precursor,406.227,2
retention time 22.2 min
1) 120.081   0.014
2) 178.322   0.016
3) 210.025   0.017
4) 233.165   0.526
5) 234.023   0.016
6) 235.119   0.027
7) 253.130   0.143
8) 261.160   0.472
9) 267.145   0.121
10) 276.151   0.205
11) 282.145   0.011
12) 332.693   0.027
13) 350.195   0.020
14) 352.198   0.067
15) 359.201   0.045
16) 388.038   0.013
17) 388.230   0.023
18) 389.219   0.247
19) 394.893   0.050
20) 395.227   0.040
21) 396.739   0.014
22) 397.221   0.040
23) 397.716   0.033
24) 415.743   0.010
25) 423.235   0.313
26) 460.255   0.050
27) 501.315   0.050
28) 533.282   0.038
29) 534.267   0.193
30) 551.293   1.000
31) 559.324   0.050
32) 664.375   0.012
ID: FIQAVPH
Certainty: almost certain
Lower-ranked matches: nothing close
Molecular formula: C39H58N10O9
Share of listed intensity explained: 88%
From protein: Probable malate:quinone oxidoreductase 1 (mqo1, P65421)
Organism: Staphylococcus aureus
Peptide ends: one end was not made by the enzyme
Order taken from the database: P6-H7
Fragment assignments: imm. F = 120.081; a2 = 233.165; y2-H2O = 235.119; y2 = 253.130; b2 = 261.160; y5++ = 276.151; y6++ = 332.693; y3 = 352.198; b3 = 389.219; precursor-H2O++ = 397.221; precursor-NH3++ = 397.716; y4 = 423.235; b4 = 460.255; y5-NH3 = 534.267; y5 = 551.293; b5 = 559.324; y6 = 664.375

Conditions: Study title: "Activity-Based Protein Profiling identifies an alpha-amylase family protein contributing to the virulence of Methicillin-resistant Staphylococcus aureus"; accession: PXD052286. Material from Staphylococcus aureus was analysed. Sample details: strain: USA300 JE2; material: cells; medium: tryptic soy agar with 100 mM MgCl2; time: 24 h growth; extract: streptavidin enrichment of probe-labelled proteins. The protease here was trypsin. The instrument was LTQ Orbitrap, and the fragmentation method was CID.